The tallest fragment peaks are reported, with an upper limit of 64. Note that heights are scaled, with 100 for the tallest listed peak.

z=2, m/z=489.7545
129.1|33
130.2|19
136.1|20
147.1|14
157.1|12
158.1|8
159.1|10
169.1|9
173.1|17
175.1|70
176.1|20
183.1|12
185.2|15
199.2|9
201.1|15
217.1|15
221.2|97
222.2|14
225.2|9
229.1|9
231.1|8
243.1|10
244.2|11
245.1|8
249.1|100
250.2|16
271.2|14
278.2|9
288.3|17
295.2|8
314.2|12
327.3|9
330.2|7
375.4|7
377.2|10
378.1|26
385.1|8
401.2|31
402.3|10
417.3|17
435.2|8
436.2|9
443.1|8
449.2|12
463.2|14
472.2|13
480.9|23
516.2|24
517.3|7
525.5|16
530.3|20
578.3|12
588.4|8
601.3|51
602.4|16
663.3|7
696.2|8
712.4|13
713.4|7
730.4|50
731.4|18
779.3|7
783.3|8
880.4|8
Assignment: (pyro)-QHEAELLR
Chance of being right: 99%
Also possible: nothing close
Mods: cyclisation to pyroglutamate on the N-terminus | Chemical formula: C42H67N13O14 | Precursor mass error: +1.4 ppm | Cleavages seen: 6 of 7 | Source protein: Janus kinase and microtubule-interacting protein 3 (Jakmip3, Q5DTN8) | Species: Mus musculus
Annotated peaks: {"y1-H2O+": 157.1, "y1+": 175.1, "a2+": 221.2, "b2-H2O+": 231.1, "b2+": 249.1, "y2-NH3+": 271.2, "y2+": 288.3, "b3+": 378.1, "y3+": 401.2, "y3+ isotope": 402.3, "b4+": 449.2, "precursor-H2O++": 480.9, "y4+": 530.3, "b5+": 578.3, "y5+": 601.3, "y5+ isotope": 602.4, "a6+": 663.3, "y6-H2O+": 712.4, "y6+": 730.4, "y6+ isotope": 731.4}

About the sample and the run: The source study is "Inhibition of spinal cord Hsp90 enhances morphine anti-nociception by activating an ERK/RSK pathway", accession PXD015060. The sample derives from Mus musculus. Conditions of this sample: material: spinal cord lysate; extract: SDS-PAGE gel slice, in-gel trypsin digest. Acquisition was done on Orbitrap Fusion Lumos. MS2 resolution: low (0.5 m/z tolerance).